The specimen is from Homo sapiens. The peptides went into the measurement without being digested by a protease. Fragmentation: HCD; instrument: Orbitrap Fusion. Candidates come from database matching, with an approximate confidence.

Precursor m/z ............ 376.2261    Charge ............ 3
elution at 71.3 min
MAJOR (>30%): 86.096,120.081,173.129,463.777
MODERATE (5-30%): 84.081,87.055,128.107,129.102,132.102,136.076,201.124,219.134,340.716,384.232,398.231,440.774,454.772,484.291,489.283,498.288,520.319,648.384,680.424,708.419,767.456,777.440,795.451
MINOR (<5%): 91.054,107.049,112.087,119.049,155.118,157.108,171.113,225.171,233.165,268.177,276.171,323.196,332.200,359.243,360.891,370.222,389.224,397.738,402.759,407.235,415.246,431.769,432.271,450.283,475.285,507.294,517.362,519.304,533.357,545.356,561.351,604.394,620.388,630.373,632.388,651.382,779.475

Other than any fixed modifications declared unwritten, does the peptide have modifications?
The answer is no.

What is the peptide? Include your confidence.
SLFKRLYSL (very likely, 95%)

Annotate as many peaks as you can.
imm K-17 at 84.08; imm L/I at 86.10; imm R-17 at 112.09; imm F at 120.08; y1 at 132.10; imm Y at 136.08; a2 at 173.13; b2 at 201.12; y2 at 219.13; internal FK at 276.17; parent-18(3+) at 370.22; internal FKR at 432.27; b7(2+) at 454.77; y7(2+) at 463.78; b8-18(2+) at 489.28; b8(2+) at 498.29; y8(2+) at 520.32; internal LFKR at 545.36; internal KRLY at 561.35; a5 at 604.39; b5 at 632.39; y5 at 651.38; y6 at 779.48

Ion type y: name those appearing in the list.
y1, y2, y5, y6, y7 and y8.